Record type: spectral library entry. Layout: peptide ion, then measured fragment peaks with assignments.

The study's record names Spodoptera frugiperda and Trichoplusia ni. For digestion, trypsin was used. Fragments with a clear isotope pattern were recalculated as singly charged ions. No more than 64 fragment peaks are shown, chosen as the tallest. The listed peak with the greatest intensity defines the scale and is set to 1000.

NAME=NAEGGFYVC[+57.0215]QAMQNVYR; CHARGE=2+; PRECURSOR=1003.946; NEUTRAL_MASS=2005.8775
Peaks
120.08 [223] (imm F)
136.08 [166] (imm Y)
141.07 [62]
158.09 [265] (a2+)
169.06 [98] (b2-NH3+)
175.12 [231] (y1+)
186.09 [326] (b2+)
198.09 [50]
201.12 [44]
243.11 [48] (internal-QN)
256.09 [55]
262.12 [84] (internal-GGF)
265.12 [40]
288.13 [62]
297.12 [52] (b3-H2O+)
298.10 [69] (b3-NH3+)
298.18 [42]
315.13 [178] (b3+)
321.16 [40] (y2-NH3+)
325.11 [60]
338.18 [213] (y2+)
345.16 [78]
360.13 [53] (internal-C[+57.0215]QA)
363.17 [41]
366.14 [49]
373.15 [102]
394.14 [53]
397.19 [49]
397.24 [53]
412.15 [73] (b5-NH3+)
417.18 [81]
425.18 [56] (internal-GGFY)
437.25 [85] (y3+)
496.25 [51]
514.26 [44]
531.22 [72]
534.27 [43] (y4-NH3+)
536.21 [54]
541.20 [65]
551.30 [152] (y4+)
558.23 [43] (b6-H2O+)
559.21 [83] (b6-NH3+)
576.24 [49] (b6+)
679.35 [176] (y5+)
704.27 [43]
722.28 [65] (b7-NH3+)
810.39 [249] (y6+)
881.43 [298] (y7+)
939.53 [48]
992.46 [60] (y8-NH3+)
1009.49 [243] (y8+)
1079.49 [211]
1152.49 [92] (y9-NH3+)
1169.52 [1000] (y9+)
1251.56 [46] (y10-NH3+)
1268.59 [637] (y10+)
1280.61 [75]
1321.66 [69]
1393.69 [97]
1431.65 [570] (y11+)
1578.72 [120] (y12+)
1635.74 [125] (y13+)
1692.76 [257] (y14+)
1821.80 [51] (y15+)
Confidence: 0.99

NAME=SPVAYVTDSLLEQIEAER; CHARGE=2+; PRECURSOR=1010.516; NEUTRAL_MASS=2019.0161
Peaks
110.07 [135]
112.08 [113]
120.08 [120]
129.10 [93]
136.08 [235] (imm Y)
143.12 [66]
147.11 [112]
157.10 [271] (a2+)
169.13 [165] (internal-PV-CO)
175.11 [72]
175.12 [355] (y1+)
183.15 [193]
185.09 [397] (b2+)
197.13 [187] (internal-PV)
201.12 [68] (internal-VT)
211.14 [116]
223.16 [71]
227.10 [231]
235.11 [131] (internal-AY)
251.15 [62]
266.15 [294] (b3-H2O+)
268.17 [274] (internal-PVA)
284.16 [624] (b3+)
290.13 [171]
308.20 [63]
327.20 [119] (a4+)
334.18 [78] (internal-VAY)
337.19 [108] (b4-H2O+)
343.16 [73]
355.20 [774] (b4+)
371.19 [67] (internal-LEQ)
375.20 [156] (y3+)
388.17 [80]
390.17 [182]
399.20 [60]
403.23 [66]
416.16 [96]
431.23 [120] (internal-PVAY)
470.28 [154]
490.27 [224] (a5+)
500.25 [117] (b5-H2O+)
504.24 [149] (y4+)
518.26 [364] (b5+)
572.34 [62]
599.33 [73]
617.33 [198] (b6+)
635.30 [110]
728.36 [60] (y6-NH3+)
745.39 [160] (y6+)
759.37 [126]
874.43 [235] (y7+)
987.51 [295] (y8+)
1048.52 [313]
1100.60 [151] (y9+)
1148.52 [101]
1187.63 [590] (y10+)
1261.61 [113]
1302.65 [318] (y11+)
1403.70 [1000] (b13+)
1405.72 [82]
1502.77 [555] (y13+)
1504.76 [73]
1665.83 [462] (y14+)
1736.88 [328] (y15+)
Confidence: 0.99